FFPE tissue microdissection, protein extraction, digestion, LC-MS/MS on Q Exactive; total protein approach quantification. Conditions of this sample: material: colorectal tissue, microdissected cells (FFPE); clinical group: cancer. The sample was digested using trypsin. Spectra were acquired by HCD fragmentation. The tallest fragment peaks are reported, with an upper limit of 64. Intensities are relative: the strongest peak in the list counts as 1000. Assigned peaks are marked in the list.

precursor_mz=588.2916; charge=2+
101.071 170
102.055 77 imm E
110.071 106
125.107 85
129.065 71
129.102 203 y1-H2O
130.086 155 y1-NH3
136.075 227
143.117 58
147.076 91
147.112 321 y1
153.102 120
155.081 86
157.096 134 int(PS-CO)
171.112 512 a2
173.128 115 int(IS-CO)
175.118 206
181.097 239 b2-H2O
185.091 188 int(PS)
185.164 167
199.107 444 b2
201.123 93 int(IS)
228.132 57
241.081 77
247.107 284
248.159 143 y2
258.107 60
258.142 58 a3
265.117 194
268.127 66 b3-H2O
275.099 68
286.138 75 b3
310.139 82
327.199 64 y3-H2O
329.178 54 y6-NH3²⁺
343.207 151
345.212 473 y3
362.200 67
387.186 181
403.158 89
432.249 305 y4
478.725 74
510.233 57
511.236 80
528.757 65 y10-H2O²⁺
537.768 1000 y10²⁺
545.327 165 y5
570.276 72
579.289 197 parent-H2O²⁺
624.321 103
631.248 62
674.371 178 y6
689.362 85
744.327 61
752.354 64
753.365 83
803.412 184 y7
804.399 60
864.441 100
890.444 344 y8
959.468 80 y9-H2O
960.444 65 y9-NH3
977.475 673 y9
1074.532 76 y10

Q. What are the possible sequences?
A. TPSSEEISPTK
Reliability: 99%

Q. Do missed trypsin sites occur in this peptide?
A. No site was missed.